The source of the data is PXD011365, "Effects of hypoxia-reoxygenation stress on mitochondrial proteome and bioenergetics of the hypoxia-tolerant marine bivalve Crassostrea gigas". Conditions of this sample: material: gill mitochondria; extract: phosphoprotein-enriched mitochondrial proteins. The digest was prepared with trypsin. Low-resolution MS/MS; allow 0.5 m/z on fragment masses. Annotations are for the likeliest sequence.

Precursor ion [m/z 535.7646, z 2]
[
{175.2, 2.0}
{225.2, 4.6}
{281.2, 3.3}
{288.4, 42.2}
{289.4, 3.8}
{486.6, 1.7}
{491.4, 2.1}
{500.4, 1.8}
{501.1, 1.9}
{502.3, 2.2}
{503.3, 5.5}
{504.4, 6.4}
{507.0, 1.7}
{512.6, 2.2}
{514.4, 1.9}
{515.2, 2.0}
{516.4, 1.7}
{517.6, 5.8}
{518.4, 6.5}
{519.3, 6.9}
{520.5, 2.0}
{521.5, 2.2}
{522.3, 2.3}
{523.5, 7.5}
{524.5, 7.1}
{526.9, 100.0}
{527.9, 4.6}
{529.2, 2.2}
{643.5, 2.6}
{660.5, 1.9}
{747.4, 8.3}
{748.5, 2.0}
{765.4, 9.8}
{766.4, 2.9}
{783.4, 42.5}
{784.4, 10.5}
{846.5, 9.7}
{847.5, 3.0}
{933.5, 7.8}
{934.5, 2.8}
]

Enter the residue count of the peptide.
It has 9 residues.

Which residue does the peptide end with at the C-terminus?
The residue is arginine (R).

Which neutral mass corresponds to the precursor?
With 1.00728 as the proton mass, (m/z − 1.00728) × 2 = 1069.515 Da.

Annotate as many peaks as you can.
175.2: y1
225.2: b2
288.4: y2
515.2: y4-NH3
522.3: b5-NH3
526.9: precursor-H2O²⁺
747.4: y6
748.5: y6 M+1
765.4: b7-H2O
783.4: b7
784.4: b7 M+1
846.5: y7
847.5: y7 M+1
933.5: y8
934.5: y8 M+1

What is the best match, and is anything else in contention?
* HSVSQEDIR 99%

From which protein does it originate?
NADH dehydrogenase (Ubiquinone) complex I, assembly factor 6 (A0A8W8KC76), residues 233 to 241; it is shared, with other genes numbering 1.